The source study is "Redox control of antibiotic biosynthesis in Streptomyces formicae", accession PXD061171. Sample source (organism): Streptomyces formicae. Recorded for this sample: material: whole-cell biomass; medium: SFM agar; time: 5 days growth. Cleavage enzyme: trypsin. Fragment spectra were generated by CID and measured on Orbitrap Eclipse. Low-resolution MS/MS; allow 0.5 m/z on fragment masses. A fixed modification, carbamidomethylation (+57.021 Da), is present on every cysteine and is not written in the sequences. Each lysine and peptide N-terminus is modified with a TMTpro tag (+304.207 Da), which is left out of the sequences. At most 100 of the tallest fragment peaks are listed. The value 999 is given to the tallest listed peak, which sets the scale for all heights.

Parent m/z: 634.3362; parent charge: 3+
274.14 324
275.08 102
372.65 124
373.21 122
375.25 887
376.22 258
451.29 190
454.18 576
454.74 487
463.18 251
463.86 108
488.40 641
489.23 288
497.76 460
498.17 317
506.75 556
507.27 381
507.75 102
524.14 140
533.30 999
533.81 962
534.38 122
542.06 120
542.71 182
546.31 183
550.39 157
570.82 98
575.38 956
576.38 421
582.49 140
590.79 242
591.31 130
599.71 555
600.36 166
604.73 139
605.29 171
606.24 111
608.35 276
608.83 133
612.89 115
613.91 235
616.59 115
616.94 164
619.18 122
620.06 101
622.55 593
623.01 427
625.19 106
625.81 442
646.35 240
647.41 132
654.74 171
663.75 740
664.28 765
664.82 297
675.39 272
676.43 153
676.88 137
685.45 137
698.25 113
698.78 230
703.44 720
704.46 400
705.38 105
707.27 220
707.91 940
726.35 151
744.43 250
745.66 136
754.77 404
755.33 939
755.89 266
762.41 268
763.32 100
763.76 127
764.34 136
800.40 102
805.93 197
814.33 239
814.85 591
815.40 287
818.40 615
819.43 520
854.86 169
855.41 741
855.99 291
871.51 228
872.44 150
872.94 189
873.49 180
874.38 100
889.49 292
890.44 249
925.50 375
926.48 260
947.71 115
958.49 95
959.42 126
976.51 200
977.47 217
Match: AGIESYSADGASLTVR (prob. 99%)
Molecular formula: C75[13C]7H134N20[15N]2O29; Calculated mass: 1899.9863 Da; Precursor error: +0.3 ppm; Share of listed intensity explained: 37%; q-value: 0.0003; From protein: Large membrane protein (KY5_2145, A0A291Q6P5); Location: 415-430; Taxon: Streptomyces formicae; Neutral mass: 1899.987 Da; Stretches of unproven order: A1-I3, V15-R16
Explained peaks: 274.14 [y2 +VR] | 375.25 [y3 +T] | 488.40 [y4 +L] | 575.38 [y5 +S] | 646.35 [y6 +A] | 703.44 [y7 +G] | 818.40 [y8 +D] | 889.49 [y9 +A] | 976.51 [y10 +S] | 613.91 [y12++ +SY] | 546.31 [b3 +AGI] | 675.39 [b4 +E] | 762.41 [b5 +S] | 925.50 [b6 +Y] | 599.71 [b9++ +SAD] | 664.28 [b11++ +GA] | 814.85 [b14++ +SLT] | 685.45 [y7-H2O] | 744.43 [b5-H2O] | 533.30 [b8-H2O++] | 489.23 [y4 M+1] | 576.38 [y5 M+1] | 647.41 [y6 M+1] | 676.43 [b4 M+1] | 704.46 [y7 M+1] | 763.32 [b5 M+1] | 926.48 [b6 M+1]